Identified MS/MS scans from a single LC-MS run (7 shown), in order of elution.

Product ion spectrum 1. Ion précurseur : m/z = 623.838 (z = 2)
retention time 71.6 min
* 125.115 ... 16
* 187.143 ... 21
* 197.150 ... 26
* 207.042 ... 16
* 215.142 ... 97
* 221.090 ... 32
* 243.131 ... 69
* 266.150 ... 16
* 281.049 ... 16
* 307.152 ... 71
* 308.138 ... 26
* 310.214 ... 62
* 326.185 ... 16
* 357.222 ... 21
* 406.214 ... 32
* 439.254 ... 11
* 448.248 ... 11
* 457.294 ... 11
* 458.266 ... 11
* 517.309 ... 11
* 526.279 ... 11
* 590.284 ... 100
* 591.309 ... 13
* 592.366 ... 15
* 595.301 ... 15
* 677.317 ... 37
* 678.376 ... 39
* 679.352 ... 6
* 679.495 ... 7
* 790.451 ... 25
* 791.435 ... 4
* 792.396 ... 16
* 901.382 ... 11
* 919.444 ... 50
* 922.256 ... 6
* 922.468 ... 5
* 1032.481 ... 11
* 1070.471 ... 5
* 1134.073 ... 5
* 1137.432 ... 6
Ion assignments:
307.152 → y2
406.214 → y3
590.284 → y5
677.317 → y6
919.444 → y8
215.142 → b2
310.214 → b3-18
439.254 → b4-18
187.143 → a2
243.131 → int(IE)
Match: LTIEISPSVC(cam)K [0.99]
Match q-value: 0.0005

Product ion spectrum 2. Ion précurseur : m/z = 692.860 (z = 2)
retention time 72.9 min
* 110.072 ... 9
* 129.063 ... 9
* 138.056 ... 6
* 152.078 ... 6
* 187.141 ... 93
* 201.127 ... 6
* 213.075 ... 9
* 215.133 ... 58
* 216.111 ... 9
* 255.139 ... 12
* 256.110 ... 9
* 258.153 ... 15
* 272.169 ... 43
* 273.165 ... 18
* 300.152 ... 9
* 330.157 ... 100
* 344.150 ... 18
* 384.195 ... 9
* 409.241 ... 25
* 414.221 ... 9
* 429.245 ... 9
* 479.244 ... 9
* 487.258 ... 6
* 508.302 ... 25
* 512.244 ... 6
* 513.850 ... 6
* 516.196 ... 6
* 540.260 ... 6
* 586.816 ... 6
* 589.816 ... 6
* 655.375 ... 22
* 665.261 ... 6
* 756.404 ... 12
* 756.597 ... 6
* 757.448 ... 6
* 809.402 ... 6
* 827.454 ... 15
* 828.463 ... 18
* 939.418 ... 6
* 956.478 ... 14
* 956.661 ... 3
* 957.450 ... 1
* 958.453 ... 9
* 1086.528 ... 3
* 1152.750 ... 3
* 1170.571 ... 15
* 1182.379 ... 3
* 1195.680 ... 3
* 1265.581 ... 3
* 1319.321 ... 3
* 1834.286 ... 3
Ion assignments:
272.169 → y2
409.241 → y3
508.302 → y4
655.375 → y5
756.404 → y6
827.454 → y7
414.221 → y7(2+)
956.478 → y8
1170.571 → y10
215.133 → b2
330.157 → b3
429.245 → b4
255.139 → y2-17
809.402 → y7-18
540.260 → b5-18
958.453 → b9-18
187.141 → a2
300.152 → int(VEA)
384.195 → int(FVH)
110.072 → imm. H
Match: TLDVEATFVHPR [0.99]
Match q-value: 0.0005

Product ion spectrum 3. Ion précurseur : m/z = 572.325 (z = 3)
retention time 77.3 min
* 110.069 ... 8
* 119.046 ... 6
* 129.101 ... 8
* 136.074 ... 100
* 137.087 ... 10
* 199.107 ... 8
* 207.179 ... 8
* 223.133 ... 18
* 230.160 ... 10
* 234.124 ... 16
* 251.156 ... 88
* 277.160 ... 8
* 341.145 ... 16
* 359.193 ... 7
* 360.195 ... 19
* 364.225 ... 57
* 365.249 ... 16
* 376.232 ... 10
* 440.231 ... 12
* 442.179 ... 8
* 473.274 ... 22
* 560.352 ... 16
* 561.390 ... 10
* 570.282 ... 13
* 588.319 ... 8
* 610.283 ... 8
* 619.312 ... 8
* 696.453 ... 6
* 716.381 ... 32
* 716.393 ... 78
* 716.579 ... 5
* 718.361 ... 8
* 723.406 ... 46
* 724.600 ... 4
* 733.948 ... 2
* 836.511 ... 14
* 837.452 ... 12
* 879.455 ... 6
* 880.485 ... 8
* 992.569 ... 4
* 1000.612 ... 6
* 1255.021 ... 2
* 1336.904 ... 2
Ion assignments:
716.393 → y6
879.455 → y7
440.231 → y7(2+)
992.569 → y8
251.156 → b2
364.225 → b3
560.352 → b5
723.406 → b6
836.511 → b7
129.101 → y1-18
473.274 → y4-17
619.312 → y10-17(2+)
341.145 → int(PEN)
360.195 → int(PVY)
570.282 → int(PENTK)
110.069 → imm. H
136.074 → imm. Y
Match: LHIPVYLYPENTKK [0.90]
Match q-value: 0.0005

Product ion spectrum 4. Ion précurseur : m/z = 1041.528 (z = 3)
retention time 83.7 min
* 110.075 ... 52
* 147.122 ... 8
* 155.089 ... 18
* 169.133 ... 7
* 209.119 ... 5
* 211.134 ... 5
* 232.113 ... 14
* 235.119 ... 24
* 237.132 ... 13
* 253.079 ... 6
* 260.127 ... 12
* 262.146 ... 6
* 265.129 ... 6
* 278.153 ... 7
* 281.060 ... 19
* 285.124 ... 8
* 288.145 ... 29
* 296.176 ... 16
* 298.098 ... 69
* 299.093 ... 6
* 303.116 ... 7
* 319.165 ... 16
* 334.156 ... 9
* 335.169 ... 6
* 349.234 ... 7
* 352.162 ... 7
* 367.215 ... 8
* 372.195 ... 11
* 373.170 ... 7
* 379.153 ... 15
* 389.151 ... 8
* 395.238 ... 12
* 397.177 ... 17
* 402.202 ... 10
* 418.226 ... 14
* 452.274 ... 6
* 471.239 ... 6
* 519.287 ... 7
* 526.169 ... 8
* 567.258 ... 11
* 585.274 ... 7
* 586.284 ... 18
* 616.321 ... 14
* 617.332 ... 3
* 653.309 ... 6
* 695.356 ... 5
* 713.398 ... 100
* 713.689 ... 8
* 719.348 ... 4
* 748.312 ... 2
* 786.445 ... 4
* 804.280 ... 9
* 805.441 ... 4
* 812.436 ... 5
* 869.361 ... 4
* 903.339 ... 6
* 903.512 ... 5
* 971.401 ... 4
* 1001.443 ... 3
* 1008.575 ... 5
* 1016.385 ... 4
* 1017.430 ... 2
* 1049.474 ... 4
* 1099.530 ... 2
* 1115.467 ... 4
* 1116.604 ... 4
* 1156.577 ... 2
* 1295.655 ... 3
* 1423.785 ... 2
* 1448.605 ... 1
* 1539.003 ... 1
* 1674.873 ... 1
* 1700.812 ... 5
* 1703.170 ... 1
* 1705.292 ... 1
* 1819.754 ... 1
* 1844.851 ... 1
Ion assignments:
262.146 → y2
319.165 → y3
418.226 → y4
519.287 → y5
616.321 → y6
713.398 → y7
812.436 → y8
1008.575 → y10
298.098 → b2
397.177 → b3
804.280 → b6
903.339 → b7
1700.812 → b14
1001.443 → b17(2+)
695.356 → y7-18
379.153 → b3-18
110.075 → a1
235.119 → int(PH)
237.132 → int(HV)
352.162 → int(HVD)
373.170 → int(TVGD)
389.151 → int(C(cam)VE)
586.284 → int(PHHVD)
617.332 → y6+i
Match: HC(cam)VEYDVIVPHHVDAETLPVVPPTVGDK [0.99]
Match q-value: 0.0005

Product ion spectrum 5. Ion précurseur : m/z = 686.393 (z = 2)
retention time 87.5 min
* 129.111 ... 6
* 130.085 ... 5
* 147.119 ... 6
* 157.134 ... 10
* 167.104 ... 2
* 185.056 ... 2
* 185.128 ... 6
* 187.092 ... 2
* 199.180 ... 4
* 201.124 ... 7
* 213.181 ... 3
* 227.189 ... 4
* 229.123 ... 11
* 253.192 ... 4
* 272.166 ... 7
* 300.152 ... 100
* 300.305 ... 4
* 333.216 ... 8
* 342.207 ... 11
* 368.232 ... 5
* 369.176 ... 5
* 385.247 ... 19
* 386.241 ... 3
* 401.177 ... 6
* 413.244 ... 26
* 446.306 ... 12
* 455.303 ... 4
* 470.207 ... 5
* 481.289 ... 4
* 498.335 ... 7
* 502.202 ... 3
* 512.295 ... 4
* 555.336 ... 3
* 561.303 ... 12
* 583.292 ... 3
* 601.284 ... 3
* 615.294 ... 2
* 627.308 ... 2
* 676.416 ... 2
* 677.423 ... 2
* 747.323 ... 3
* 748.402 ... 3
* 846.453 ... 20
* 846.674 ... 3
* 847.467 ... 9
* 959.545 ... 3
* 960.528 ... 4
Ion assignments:
333.216 → y3
446.306 → y4
561.303 → y5
846.453 → y8
959.545 → y9
185.128 → b2
300.152 → b3
413.244 → b4
130.085 → y1-17
157.134 → a2
272.166 → a3
385.247 → a4
201.124 → int(LS)
229.123 → int(DL)
342.207 → int(DLI)
847.467 → y8+i
Match: LADLIVADDLSVK [0.99]
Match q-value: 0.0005

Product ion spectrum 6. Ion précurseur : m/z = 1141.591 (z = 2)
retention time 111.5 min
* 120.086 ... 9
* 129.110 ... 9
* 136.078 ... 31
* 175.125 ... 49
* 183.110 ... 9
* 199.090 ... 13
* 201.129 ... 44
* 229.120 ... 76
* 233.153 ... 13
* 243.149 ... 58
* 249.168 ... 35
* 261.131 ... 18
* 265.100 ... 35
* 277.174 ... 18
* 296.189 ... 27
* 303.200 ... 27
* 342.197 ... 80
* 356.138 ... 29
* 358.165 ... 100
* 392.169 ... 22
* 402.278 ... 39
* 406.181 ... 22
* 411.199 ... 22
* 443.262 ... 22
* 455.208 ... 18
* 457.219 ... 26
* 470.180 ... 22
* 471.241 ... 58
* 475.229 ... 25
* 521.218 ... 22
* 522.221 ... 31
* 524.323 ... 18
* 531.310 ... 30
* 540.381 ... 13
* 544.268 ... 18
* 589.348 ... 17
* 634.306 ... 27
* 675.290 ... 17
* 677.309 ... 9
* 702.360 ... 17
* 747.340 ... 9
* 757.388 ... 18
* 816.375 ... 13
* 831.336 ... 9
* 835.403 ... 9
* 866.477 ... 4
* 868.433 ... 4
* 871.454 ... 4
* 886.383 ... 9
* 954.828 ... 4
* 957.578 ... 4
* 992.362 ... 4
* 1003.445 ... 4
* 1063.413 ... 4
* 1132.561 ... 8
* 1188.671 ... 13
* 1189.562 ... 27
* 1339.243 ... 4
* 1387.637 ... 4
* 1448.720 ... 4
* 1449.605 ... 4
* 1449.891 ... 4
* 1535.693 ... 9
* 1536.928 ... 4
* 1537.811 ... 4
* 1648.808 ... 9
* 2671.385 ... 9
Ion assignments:
175.125 → y1
303.200 → y2
402.278 → y3
531.310 → y4
757.388 → y6
871.454 → y7
1448.720 → y12
1648.808 → y14
229.120 → b2
342.197 → b3
471.241 → b4
634.306 → b5
816.375 → b7-18
201.129 → a2
1132.561 → prec-18(2+)
356.138 → int(PEE)
455.208 → int(PEEV)
470.180 → int(NPEE)
521.218 → int(DLEY)
129.110 → imm. R
136.078 → imm. Y
Match: LDLEYLSLFGPYNPEEVKR [0.99]
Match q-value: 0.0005

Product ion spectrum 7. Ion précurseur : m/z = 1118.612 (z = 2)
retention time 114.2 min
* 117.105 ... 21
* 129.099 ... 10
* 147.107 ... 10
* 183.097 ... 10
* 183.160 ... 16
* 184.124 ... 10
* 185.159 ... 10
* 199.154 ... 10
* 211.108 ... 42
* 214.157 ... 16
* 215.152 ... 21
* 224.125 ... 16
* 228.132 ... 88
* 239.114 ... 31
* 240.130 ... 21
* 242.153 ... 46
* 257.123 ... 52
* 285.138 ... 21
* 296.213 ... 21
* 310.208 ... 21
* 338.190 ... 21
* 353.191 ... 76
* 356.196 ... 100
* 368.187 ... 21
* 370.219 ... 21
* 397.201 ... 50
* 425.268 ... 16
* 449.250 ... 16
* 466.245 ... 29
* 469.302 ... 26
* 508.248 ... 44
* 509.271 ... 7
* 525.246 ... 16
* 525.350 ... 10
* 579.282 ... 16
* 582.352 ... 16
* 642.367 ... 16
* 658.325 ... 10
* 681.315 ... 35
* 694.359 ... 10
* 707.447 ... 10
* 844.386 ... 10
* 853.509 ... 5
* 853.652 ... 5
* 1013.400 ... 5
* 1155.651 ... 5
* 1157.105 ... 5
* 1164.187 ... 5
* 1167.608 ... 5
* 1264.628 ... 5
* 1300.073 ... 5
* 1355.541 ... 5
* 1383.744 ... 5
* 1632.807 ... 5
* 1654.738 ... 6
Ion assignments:
147.107 → y1
397.201 → y3
525.246 → y4
844.386 → y7
1383.744 → y12
228.132 → b2
356.196 → b3
582.352 → b5
853.509 → b8
129.099 → y1-18
508.248 → y4-17
1264.628 → y11-18
211.108 → b2-17
338.190 → b3-18
310.208 → int(PLV)
Match: VQQLLSALTEPLVYGVQYSK [0.90]
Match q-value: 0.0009

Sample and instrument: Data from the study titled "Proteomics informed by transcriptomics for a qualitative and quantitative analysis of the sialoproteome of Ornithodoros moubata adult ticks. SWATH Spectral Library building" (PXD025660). The sample is from Ornithodoros moubata. The study characterises the saliva proteome of adult female and male Ornithodoros moubata soft ticks to find candidate antigens for anti-tick vaccines. Three biological replicate saliva pools per sex were analysed by DDA LC-MS/MS and SWATH-MS, with a pooled sample used to build the SWATH spectral library. This dataset holds the library-building run. Recorded for this sample: material: saliva; time: adult, newly moulted, 4 months old; treatment: pilocarpine-stimulated salivation. Enzyme: trypsin. Instrument: TripleTOF 6600.